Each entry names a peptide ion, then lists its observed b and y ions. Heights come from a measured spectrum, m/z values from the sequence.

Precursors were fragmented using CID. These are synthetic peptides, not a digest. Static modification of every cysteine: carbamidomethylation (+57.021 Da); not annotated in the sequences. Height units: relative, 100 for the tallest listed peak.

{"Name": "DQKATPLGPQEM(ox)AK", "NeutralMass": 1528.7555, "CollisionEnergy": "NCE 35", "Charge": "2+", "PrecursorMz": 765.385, "data": [[218.150,1,"y2"],[244.093,3,"b2"],[365.185,2,"y3"],[372.188,4,"b3"],[406.219,1,"b8++"],[443.225,13,"b4"],[445.226,1,"y8++"],[494.228,2,"y4"],[544.273,26,"b5"],[544.276,26,"y10++"],[579.795,1,"y11++"],[583.296,2,"b11++"],[622.286,2,"y5"],[641.325,1,"b6"],[643.842,24,"y12++"],[656.814,1,"b12++"],[692.332,1,"b13++"],[707.872,53,"y13++"],[719.339,8,"y6"],[754.409,4,"b7"],[776.361,15,"y7"],[811.431,2,"b8"],[889.445,3,"y8"],[908.484,1,"b9"],[986.498,100,"y9"],[1036.542,1,"b10"],[1087.545,34,"y10"],[1158.582,27,"y11"],[1165.585,3,"b11"],[1286.677,2,"y12"],[1312.620,1,"b12"],[1383.657,2,"b13"]]}

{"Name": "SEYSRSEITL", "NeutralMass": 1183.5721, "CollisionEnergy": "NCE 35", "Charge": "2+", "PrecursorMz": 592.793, "data": [[217.082,8,"b2"],[233.150,37,"y2"],[312.143,1,"b5++"],[346.234,5,"y3"],[380.145,3,"b3"],[403.224,1,"y7++"],[420.180,1,"b7++"],[467.177,1,"b4"],[476.722,8,"b8++"],[484.756,14,"y8++"],[527.246,100,"b9++"],[549.277,1,"y9++"],[562.308,4,"y5"],[623.278,7,"b5"],[710.310,3,"b6"],[718.409,2,"y6"],[805.441,8,"y7"],[839.353,18,"b7"],[952.437,87,"b8"],[968.505,20,"y8"],[1053.485,12,"b9"]]}

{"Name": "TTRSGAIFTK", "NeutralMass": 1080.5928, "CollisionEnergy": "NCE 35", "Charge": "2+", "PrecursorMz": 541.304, "data": [[203.103,2,"b2"],[248.160,39,"y2"],[252.132,1,"b5++"],[287.651,1,"b6++"],[344.193,2,"b7++"],[359.204,10,"b3"],[362.205,1,"y7++"],[395.229,45,"y3"],[417.727,5,"b8++"],[440.256,5,"y8++"],[446.236,4,"b4"],[468.251,11,"b9++"],[490.780,6,"y9++"],[503.257,3,"b5"],[508.313,9,"y4"],[574.294,16,"b6"],[579.350,2,"y5"],[636.372,3,"y6"],[687.378,86,"b7"],[723.404,13,"y7"],[834.447,100,"b8"],[879.505,1,"y8"],[935.495,58,"b9"],[980.552,1,"y9"]]}

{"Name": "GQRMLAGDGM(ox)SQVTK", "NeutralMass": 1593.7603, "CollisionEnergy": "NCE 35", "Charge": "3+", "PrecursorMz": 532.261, "data": [[171.598,1,"b3++"],[174.118,1,"y3++"],[186.087,7,"b2"],[237.118,1,"b4++"],[248.160,53,"y2"],[281.663,2,"y5++"],[293.660,16,"b5++"],[329.179,38,"b6++"],[342.188,15,"b3"],[347.229,27,"y3"],[355.181,9,"y6++"],[357.689,13,"b7++"],[383.692,33,"y7++"],[415.203,47,"b8++"],[441.205,21,"y8++"],[443.714,17,"b9++"],[469.716,73,"y9++"],[473.229,11,"b4"],[475.287,23,"y4"],[505.235,100,"y10++"],[517.231,59,"b10++"],[560.747,16,"b11++"],[561.777,4,"y11++"],[562.320,81,"y5"],[586.313,46,"b5"],[624.777,27,"b12++"],[627.297,8,"y12++"],[657.350,73,"b6"],[674.311,83,"b13++"],[709.355,25,"y6"],[714.372,24,"b7"],[724.835,91,"b14++"],[766.376,40,"y7"],[769.377,2,"y14++"],[829.398,23,"b8"],[881.403,13,"y8"],[886.420,7,"b9"],[938.425,32,"y9"],[1009.462,8,"y10"],[1033.455,1,"b10"],[1120.487,1,"b11"],[1253.586,1,"y12"]]}

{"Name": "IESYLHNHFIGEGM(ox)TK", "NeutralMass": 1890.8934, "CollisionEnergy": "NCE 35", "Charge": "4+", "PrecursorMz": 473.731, "data": [[147.113,1,"y1"],[243.134,8,"b2"],[248.160,1,"y2"],[319.644,1,"y6++"],[330.166,1,"b3"],[332.163,1,"b8+++"],[372.190,3,"b6++"],[376.186,4,"y7++"],[381.186,14,"b9+++"],[395.196,1,"y3"],[418.880,23,"b10+++"],[429.536,2,"y11+++"],[437.888,7,"b11+++"],[449.721,5,"y8++"],[452.217,6,"y4"],[480.902,1,"b12+++"],[493.229,3,"b4"],[497.741,16,"b8++"],[499.909,1,"b13+++"],[518.250,1,"y9++"],[521.586,1,"y13+++"],[550.596,100,"y14+++"],[571.275,39,"b9++"],[575.271,5,"y10++"],[581.260,6,"y5"],[582.603,3,"b15+++"],[593.610,51,"y15+++"],[606.313,1,"b5"],[627.817,3,"b10++"],[638.281,41,"y6"],[643.801,4,"y11++"],[656.328,1,"b11++"],[700.343,2,"y12++"],[743.372,1,"b6"],[749.360,1,"b13++"],[751.365,5,"y7"],[822.877,1,"b14++"],[825.391,1,"y14++"],[898.434,1,"y8"],[994.474,1,"b8"],[1035.493,1,"y9"],[1141.542,1,"b9"]]}

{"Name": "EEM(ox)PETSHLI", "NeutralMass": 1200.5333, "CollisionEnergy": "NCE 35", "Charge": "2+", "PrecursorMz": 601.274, "data": [[245.186,2,"y2"],[259.092,2,"b2"],[382.245,5,"y3"],[398.714,6,"y7++"],[406.128,7,"b3"],[469.277,17,"y4"],[472.231,16,"y8++"],[479.185,1,"b8++"],[535.727,6,"b9++"],[536.753,2,"y9++"],[570.325,23,"y5"],[632.223,1,"b5"],[699.367,2,"y6"],[733.271,1,"b6"],[796.420,100,"y7"],[820.303,1,"b7"],[943.455,5,"y8"],[957.362,1,"b8"],[1070.446,1,"b9"],[1072.498,1,"y9"]]}

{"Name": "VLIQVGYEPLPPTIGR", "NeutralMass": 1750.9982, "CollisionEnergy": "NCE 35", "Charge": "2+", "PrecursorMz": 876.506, "data": [[326.244,1,"b3"],[345.224,2,"y3"],[446.272,1,"y4"],[454.302,7,"b4"],[490.282,1,"y9++"],[543.325,5,"y5"],[553.371,14,"b5"],[600.325,1,"y11++"],[610.392,5,"b6"],[640.378,100,"y6"],[649.859,1,"y12++"],[713.888,11,"y13++"],[753.462,2,"y7"],[770.430,12,"y14++"],[773.456,18,"b7"],[850.515,91,"y8"],[902.498,33,"b8"],[979.557,36,"y9"],[999.551,2,"b9"],[1112.635,60,"b10"],[1142.620,17,"y10"],[1199.642,59,"y11"],[1209.688,3,"b11"],[1298.710,18,"y12"],[1306.741,1,"b12"],[1407.788,2,"b13"],[1426.769,3,"y13"],[1520.872,10,"b14"],[1539.853,1,"y14"],[1577.894,2,"b15"],[1652.937,1,"y15"]]}

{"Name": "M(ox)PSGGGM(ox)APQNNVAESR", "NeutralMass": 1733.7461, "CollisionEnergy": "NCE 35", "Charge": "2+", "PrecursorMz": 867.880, "data": [[245.095,1,"b2"],[262.151,7,"y2"],[332.127,1,"b3"],[389.149,1,"b4"],[391.194,8,"y3"],[446.170,1,"b5"],[459.225,3,"y8++"],[462.231,21,"y4"],[503.192,1,"b6"],[507.752,3,"y9++"],[543.270,1,"y10++"],[561.299,7,"y5"],[616.788,1,"y11++"],[645.299,3,"y12++"],[650.227,5,"b7"],[673.810,1,"y13++"],[675.342,10,"y6"],[702.320,15,"y14++"],[721.264,19,"b8"],[745.836,29,"y15++"],[789.385,11,"y7"],[794.363,8,"y16++"],[818.317,4,"b9"],[917.444,3,"y8"],[946.376,2,"b10"],[1014.496,100,"y9"],[1060.419,3,"b11"],[1085.533,26,"y10"],[1174.462,3,"b12"],[1232.569,4,"y11"],[1273.530,9,"b13"],[1289.590,5,"y12"],[1344.567,4,"b14"],[1346.612,5,"y13"],[1403.633,17,"y14"],[1473.610,7,"b15"],[1490.665,4,"y15"],[1560.642,2,"b16"],[1587.718,1,"y16"]]}

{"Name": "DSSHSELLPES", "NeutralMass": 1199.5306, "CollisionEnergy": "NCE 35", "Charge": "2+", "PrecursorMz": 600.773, "data": [[203.066,1,"b2"],[235.092,1,"y2"],[290.098,1,"b3"],[332.145,67,"y3"],[427.157,1,"b4"],[435.204,1,"b8++"],[445.229,6,"y4"],[483.730,2,"b9++"],[499.743,1,"y9++"],[514.189,1,"b5"],[548.251,14,"b10++"],[558.313,1,"y5"],[643.232,1,"b6"],[687.356,1,"y6"],[756.316,6,"b7"],[774.388,1,"y7"],[869.400,100,"b8"],[911.447,1,"y8"],[966.453,1,"b9"],[998.479,1,"y9"],[1095.495,1,"b10"]]}

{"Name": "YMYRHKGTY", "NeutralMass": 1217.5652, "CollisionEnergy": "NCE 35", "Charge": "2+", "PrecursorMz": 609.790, "data": [[182.081,5,"y1"],[283.129,9,"y2"],[295.111,9,"b2"],[303.156,1,"y5++"],[340.150,3,"y3"],[376.171,1,"b5++"],[381.206,2,"y6++"],[440.218,100,"b6++"],[458.174,1,"b3"],[462.738,35,"y7++"],[468.245,57,"y4"],[468.729,57,"b7++"],[519.253,76,"b8++"],[528.258,50,"y8++"],[614.276,8,"b4"],[751.334,43,"b5"],[761.405,13,"y6"],[879.429,52,"b6"],[924.469,38,"y7"],[936.451,10,"b7"],[1037.499,1,"b8"],[1055.509,2,"y8"]]}

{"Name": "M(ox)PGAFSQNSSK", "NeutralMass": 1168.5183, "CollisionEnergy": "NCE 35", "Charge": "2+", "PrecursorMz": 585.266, "data": [[234.145,6,"y2"],[245.095,23,"b2"],[282.143,1,"y5++"],[302.117,9,"b3"],[321.177,8,"y3"],[373.154,25,"b4"],[399.193,4,"y7++"],[434.712,1,"y8++"],[435.220,14,"y4"],[463.222,2,"y9++"],[511.749,39,"y10++"],[520.222,16,"b5"],[563.278,18,"y5"],[607.254,2,"b6"],[650.310,79,"y6"],[735.313,3,"b7"],[797.379,100,"y7"],[849.356,2,"b8"],[868.416,31,"y8"],[925.437,85,"y9"],[936.388,3,"b9"],[1022.490,17,"y10"],[1023.420,12,"b10"]]}